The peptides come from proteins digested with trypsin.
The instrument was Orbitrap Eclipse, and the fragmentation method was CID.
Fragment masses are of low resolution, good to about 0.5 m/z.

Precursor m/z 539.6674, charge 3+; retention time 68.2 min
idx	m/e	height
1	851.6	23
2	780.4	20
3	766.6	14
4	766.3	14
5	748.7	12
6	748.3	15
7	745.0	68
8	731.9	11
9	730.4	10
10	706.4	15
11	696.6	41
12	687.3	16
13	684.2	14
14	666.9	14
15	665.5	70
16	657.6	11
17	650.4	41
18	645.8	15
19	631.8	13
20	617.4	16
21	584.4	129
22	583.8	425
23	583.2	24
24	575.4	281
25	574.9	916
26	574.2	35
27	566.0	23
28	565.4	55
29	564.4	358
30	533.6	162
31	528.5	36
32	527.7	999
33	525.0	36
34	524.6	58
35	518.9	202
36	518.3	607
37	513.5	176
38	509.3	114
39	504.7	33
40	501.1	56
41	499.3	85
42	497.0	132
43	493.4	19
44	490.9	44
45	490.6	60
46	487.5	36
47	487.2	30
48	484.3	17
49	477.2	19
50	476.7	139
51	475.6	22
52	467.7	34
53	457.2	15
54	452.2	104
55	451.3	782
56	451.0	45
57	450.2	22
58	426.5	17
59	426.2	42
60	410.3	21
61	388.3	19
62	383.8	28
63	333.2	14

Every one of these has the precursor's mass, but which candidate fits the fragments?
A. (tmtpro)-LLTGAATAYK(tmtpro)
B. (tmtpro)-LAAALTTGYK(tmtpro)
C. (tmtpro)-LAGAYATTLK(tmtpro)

Answer: C
Number of matched b and y ions: 2 for A, 5 for B and 10 for C.

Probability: 0.99
Interpreted peaks: 451.3 -> y1, 452.2 -> y1 iso1, 476.7 -> b7++, 518.3 -> a3 or b8-H2O++, 527.7 -> b8++, 533.6 -> p-H2O+++, 564.4 -> y2, 565.4 -> y2 iso1, 574.9 -> b9-H2O++, 583.8 -> b9++, 665.5 -> y3, 780.4 -> b5, 851.6 -> b6